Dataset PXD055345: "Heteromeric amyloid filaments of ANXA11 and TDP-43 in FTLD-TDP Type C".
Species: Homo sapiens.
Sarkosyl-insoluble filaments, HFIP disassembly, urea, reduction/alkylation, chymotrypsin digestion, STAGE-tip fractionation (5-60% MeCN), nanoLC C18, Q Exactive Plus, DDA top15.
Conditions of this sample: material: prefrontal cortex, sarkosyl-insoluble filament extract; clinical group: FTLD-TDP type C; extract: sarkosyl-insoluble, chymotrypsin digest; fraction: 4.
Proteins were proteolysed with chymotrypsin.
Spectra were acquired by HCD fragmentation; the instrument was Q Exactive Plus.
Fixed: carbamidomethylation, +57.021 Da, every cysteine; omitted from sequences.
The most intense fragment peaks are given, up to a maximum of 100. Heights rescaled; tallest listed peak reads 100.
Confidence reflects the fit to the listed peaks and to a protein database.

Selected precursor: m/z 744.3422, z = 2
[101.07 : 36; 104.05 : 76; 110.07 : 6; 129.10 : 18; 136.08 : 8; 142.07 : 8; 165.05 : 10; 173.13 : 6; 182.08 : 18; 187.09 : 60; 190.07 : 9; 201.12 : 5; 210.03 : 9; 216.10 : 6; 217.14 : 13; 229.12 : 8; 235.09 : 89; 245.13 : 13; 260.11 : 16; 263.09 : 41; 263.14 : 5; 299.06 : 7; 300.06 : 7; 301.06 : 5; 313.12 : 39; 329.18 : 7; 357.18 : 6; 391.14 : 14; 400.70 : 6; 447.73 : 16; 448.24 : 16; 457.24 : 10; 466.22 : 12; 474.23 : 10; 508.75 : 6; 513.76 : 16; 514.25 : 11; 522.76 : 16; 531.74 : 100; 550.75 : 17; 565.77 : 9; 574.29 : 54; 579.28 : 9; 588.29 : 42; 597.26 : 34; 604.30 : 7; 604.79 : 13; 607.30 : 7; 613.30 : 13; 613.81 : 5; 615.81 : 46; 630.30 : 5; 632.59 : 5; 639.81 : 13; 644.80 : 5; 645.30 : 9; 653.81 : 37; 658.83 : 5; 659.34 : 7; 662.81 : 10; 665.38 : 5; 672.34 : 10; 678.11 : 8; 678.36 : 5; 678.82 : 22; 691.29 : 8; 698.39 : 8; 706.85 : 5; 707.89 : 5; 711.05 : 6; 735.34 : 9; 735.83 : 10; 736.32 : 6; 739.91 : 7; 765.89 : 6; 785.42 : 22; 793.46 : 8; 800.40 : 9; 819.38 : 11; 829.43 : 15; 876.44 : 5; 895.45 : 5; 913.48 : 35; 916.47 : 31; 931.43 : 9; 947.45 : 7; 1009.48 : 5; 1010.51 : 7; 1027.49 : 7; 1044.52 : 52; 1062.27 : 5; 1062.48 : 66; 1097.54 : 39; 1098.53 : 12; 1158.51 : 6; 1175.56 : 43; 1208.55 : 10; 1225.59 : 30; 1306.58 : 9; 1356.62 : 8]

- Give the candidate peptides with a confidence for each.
  MMQSGRKGADIMY, very strong, 99%

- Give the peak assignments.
  - 101.07: imm Q
- 104.05: imm M
- 136.08: imm Y
- 182.08: y1
- 201.12: int. DI-CO
- 216.10: int. QS
- 217.14: int. IM-CO
- 229.12: int. DI
- 235.09: a2
- 245.13: int. IM
- 260.11: int. MQ
- 263.09: b2
- 313.12: y2
- 391.14: b3
- 474.23: b9²⁺
- 531.74: b10²⁺
- 579.28: b11-H2O²⁺
- 588.29: b11²⁺
- 604.30: y11-H2O²⁺
- 604.79: y11-NH3²⁺
- 613.30: y11²⁺
- 644.80: b12-H2O²⁺
- 645.30: b12-NH3²⁺
- 653.81: b12²⁺
- 678.82: y12²⁺
- 691.29: b6
- 735.34: prec-H2O²⁺
- 735.83: prec-NH3²⁺
- 819.38: b7
- 947.45: b9
- 1010.51: y9
- 1062.48: b10
- 1097.54: y10
- 1175.56: b11
- 1225.59: y11
- 1356.62: y12

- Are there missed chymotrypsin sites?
  Missed sites: 0.

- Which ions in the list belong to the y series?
  y1, y2, y9, y10, y11 and y12.